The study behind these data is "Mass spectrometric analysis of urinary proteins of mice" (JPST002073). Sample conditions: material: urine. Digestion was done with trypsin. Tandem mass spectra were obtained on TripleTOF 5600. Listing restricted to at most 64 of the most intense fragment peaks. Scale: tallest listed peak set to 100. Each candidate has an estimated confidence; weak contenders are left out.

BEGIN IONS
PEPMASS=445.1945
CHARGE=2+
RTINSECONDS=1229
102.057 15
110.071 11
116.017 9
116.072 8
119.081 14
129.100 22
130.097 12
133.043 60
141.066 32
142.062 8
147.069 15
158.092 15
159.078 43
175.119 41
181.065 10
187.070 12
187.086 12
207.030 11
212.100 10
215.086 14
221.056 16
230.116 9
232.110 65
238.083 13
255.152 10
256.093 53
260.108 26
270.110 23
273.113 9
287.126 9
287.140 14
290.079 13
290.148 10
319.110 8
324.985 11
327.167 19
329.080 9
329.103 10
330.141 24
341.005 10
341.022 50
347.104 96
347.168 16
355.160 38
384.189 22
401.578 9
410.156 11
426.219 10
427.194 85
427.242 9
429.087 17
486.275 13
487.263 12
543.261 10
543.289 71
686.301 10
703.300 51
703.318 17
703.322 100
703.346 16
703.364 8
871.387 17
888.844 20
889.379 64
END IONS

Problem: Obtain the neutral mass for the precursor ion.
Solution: Multiplying (m/z − 1.00728) by 2 gives a neutral mass of 888.374 Da.

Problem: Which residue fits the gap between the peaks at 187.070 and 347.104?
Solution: gap=160.034; residue=cysteine (C) with carbamidomethylation; residue mass=160.031

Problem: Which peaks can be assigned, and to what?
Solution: 175.12 (y1) | 290.15 (y2) | 347.17 (y3) | 543.29 (y5) | 703.32 (y6) | 187.07 (b2) | 347.10 (b3) | 158.09 (y1-NH3) | 330.14 (y3-NH3) | 427.19 (y4-NH3) | 686.30 (y6-NH3) | 159.08 (a2) | 319.11 (a3) | 889.38 (parent) | 270.11 (int(PGD)) | 102.06 (immonium E) | 133.04 (immonium C(cam))

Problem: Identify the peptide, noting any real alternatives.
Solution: GEC(cam)VPGDR
Match probability: 0.95

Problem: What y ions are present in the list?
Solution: y1, y2, y3, y5 and y6.